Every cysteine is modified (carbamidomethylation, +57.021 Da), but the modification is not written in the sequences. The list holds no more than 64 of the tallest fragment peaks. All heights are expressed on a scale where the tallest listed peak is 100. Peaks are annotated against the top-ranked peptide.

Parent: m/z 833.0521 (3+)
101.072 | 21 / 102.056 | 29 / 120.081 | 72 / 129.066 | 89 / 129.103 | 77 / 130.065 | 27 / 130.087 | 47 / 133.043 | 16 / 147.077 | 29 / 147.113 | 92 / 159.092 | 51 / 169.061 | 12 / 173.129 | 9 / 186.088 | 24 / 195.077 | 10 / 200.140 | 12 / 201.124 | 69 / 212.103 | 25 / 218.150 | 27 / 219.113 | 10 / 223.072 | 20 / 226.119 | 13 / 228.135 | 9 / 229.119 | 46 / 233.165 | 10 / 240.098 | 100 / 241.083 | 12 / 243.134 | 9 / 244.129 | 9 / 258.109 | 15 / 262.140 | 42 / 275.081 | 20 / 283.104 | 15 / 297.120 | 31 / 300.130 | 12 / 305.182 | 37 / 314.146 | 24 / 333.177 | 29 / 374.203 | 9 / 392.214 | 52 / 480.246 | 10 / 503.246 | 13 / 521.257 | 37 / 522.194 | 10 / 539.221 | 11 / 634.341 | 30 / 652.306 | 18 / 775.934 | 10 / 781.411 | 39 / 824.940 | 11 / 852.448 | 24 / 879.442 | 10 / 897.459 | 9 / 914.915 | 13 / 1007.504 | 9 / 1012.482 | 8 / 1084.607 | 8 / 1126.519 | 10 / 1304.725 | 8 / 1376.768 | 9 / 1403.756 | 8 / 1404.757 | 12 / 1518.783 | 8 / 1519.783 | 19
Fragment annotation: 147.113 (y1 +K); 218.150 (y2 +A); 305.182 (y3 +S); 392.214 (y4 +S); 521.257 (y5 +E); 634.341 (y6 +L); 781.411 (y7 +F); 852.448 (y8 +A); 1012.482 (y9 +C); 1126.519 (y10 +N); 258.109 (b2 +EQ); 897.459 (b8); 129.103 (y1-H2O); 130.087 (y1-NH3); 200.140 (y2-H2O); 201.124 (y2-NH3); 374.203 (y4-H2O); 503.246 (y5-H2O); 240.098 (b2-H2O); 241.083 (b2-NH3); 297.120 (b3-H2O); 539.221 (b5-H2O); 652.306 (b6-H2O); 879.442 (b8-H2O); 1007.504 (b9-H2O); 102.056 (a1); 186.088 (internal QG); 219.113 (internal AF); 228.135 (internal NL); 243.134 (internal LE); 275.081 (internal CN); 300.130 (internal GQN); 314.146 (internal QGQ); 101.072 (Q immonium); 120.081 (F immonium); 133.043 (C(cam) immonium); 159.092 (W immonium)
Peptide: EQGQNLARQWCNCAFLESSAK (confidence 99%)
Elemental formula: C104H161N33O35S2
Monoisotopic mass: 2496.1274 Da
Precursor error: +2.8 ppm
Intensity explained: 68%
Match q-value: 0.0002
Measured neutral mass: 2496.134 Da
Order not shown by the fragments: E1-Q2, G3-R8, Q9-C11

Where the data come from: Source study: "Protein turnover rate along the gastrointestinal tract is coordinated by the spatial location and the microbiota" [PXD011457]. The sample material stems from Mus musculus. Experimental condition: fraction: SAX fraction pH 11. Protease for the digest: trypsin. The data were collected using HCD fragmentation.